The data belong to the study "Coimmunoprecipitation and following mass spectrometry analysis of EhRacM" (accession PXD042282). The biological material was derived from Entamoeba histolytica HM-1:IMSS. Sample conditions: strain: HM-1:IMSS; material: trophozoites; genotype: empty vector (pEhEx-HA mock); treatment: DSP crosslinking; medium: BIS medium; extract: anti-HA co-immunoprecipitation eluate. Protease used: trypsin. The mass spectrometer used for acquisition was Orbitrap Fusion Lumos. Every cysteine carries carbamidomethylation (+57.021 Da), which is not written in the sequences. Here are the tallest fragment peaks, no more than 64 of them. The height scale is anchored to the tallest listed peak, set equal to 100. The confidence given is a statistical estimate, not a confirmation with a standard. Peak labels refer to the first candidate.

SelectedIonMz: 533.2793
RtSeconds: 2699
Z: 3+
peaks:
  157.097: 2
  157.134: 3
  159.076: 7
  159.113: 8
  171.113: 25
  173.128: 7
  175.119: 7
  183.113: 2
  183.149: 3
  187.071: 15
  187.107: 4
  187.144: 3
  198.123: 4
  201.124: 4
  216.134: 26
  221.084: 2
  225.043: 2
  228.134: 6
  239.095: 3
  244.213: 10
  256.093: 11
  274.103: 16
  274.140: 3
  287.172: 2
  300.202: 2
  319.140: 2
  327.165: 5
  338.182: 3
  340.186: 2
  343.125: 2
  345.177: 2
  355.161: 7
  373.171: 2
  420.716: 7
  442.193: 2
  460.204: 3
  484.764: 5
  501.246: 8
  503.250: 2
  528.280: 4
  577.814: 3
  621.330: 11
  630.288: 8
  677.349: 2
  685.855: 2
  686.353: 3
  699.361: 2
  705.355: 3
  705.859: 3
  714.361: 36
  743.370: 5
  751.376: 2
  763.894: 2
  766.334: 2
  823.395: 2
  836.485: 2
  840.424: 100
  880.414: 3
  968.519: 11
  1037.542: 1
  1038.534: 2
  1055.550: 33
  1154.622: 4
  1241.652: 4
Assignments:
mz,ion
840.424,y6
714.361,y12++
1055.550,y8
216.134,internal-SK
171.113,b2
274.103,internal-GES
187.071,internal-GE
256.093,internal-GES-H2O
621.330,y10++
968.519,y7
159.113,internal-SV-CO
630.288,y4
501.246,y3
175.119,y1
420.716,y6++
159.076,internal-GE-CO
228.134,b3
484.764,y7++
743.370,y5
198.123,internal-SK-H2O
1241.652,y10
528.280,y8++
187.107,internal-SV
1154.622,y9
686.353,y11++ iso1
577.814,y9++
705.859,y12-H2O++ iso1
274.140,internal-SVS
705.355,y12-H2O++
338.182,y2
340.186,internal-PIE
373.171,internal-VGES
823.395,y6-NH3
685.855,y11++
1038.534,y8-NH3
763.894,y13++
503.250,internal-PIEY
157.097,internal-VG
1037.542,y8-H2O
Peptide call: AVGESVSKPIEYYR (99%)
Modified residues: none
Calculated monoisotopic mass: 1596.8148 Da
Intensity explained: 84%
Bond coverage: 13 of 13
Protein match: UDP-glucose 4-epimerase (EHI_192050, C4M746)
Residues: 90-103
Protein's organism: Entamoeba histolytica
Precursor neutral mass: 1596.816 Da
Residues whose order the peaks leave open: none